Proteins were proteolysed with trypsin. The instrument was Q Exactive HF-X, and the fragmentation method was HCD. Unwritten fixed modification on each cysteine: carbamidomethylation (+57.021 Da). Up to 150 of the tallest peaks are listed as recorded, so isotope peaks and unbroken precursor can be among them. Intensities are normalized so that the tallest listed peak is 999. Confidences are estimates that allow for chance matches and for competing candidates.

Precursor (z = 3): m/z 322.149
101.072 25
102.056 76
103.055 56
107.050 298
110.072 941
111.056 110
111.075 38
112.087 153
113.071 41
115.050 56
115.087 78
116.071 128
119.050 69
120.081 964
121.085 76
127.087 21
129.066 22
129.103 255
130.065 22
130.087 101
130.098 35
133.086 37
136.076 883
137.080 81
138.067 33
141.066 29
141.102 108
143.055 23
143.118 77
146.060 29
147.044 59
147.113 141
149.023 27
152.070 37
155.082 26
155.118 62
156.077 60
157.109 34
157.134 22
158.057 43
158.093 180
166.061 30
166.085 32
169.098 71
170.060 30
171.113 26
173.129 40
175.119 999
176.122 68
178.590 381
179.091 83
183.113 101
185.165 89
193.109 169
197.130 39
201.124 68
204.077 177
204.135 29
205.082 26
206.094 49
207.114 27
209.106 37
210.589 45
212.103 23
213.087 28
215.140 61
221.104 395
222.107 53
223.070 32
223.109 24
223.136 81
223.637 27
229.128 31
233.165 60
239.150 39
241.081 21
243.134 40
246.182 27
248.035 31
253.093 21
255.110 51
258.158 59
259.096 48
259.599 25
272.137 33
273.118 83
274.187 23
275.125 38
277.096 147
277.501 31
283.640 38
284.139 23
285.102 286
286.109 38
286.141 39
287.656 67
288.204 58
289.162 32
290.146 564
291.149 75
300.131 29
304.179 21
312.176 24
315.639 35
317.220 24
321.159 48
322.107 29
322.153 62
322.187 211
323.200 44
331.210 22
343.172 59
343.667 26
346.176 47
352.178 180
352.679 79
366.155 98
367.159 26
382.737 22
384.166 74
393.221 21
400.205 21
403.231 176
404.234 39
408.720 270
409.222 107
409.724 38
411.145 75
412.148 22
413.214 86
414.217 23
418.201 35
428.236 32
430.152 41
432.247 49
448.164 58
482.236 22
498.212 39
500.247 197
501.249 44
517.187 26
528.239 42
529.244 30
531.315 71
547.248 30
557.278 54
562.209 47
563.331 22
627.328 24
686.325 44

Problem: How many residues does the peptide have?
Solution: 7 amino acid residues.

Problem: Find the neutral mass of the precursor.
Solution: The value is 963.425 Da, the product of (m/z − 1.00728) and 3.

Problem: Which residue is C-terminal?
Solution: It is arginine (R).

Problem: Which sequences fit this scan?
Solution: HM[Oxidation]YNLDR
Assignment confidence: 95%

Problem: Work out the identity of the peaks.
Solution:
m/z 175.119: y1
m/z 110.072: imm(H)
m/z 136.076: imm(Y)
m/z 290.146: y2
m/z 221.104: b2-CH4SO
m/z 285.102: b2
m/z 500.247: y4-NH3
m/z 158.093: y1-NH3
m/z 403.231: y3
m/z 112.087: imm(R-NH3)
m/z 273.118: y2-NH3
m/z 137.080: imm(Y) M+1
m/z 291.149: y2 M+1
m/z 384.166: b3-CH4SO
m/z 176.122: y1 M+1
m/z 448.164: b3
m/z 222.107: b2-CH4SO M+1
m/z 562.209: b4
m/z 501.249: y4-NH3 M+1
m/z 430.152: b3-H2O
m/z 404.234: y3 M+1
m/z 498.212: b4-CH4SO
m/z 111.075: imm(H) M+1
m/z 157.109: y1-H2O
m/z 272.137: y2-H2O
m/z 143.055: b2++

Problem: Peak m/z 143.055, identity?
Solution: The ion observed at m/z 143.055 is b2++. It represents the first 2 residues (HM), charge 2+.

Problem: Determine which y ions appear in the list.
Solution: y1, y2 and y3.

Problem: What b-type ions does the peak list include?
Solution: b2, b3 and b4.